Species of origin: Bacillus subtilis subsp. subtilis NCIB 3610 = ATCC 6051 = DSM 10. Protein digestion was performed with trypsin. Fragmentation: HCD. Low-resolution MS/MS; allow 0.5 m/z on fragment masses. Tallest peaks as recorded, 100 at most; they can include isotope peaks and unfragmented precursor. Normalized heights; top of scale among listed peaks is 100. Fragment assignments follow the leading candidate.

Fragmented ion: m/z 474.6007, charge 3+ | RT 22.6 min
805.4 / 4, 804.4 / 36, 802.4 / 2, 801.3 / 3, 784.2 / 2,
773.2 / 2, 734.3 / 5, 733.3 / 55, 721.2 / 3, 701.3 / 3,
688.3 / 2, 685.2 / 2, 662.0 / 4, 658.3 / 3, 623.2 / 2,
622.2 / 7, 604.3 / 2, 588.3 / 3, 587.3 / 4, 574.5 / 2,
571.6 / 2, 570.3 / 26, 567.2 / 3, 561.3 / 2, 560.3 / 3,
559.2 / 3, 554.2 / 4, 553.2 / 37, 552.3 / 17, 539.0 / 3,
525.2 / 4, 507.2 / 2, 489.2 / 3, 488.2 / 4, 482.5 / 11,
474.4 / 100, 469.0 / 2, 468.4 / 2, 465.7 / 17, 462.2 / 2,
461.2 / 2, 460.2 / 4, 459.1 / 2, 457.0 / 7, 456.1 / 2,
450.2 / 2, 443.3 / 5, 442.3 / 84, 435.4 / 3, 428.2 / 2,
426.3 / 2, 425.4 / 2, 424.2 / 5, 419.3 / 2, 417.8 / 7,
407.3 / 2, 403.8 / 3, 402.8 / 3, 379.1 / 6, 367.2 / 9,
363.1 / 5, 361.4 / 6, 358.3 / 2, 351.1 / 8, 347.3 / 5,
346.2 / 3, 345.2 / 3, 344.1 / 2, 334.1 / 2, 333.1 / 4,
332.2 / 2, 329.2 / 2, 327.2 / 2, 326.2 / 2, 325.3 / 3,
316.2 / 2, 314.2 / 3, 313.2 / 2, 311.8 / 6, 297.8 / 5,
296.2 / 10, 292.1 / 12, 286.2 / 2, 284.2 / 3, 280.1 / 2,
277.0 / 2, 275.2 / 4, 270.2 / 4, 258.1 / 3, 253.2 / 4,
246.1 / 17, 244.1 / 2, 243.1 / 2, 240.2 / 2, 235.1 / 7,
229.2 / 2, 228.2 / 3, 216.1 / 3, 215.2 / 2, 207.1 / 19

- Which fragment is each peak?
  y_2 (275.2), y_3 (346.2), y_6 (701.3), y_6++ (351.1), b_5 (622.2), b_8++ (482.5), y_5-H2O (570.3), b_5 M+1 (623.2)

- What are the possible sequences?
  VNDRHVIEIAQK
Match confidence: 99%

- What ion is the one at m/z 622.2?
  You are looking at b_5 at m/z 622.2, which corresponds to the first 5 residues (VNDRH), charge 1+.

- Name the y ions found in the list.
  y2, y3 and y6.

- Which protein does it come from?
  1-(5-phosphoribosyl)-5-[(5-phosphoribosylamino)methylideneamino] imidazole-4-carboxamide isomerase (hisA, O35006), residues 64 to 75.

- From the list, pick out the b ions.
  b5 and b8.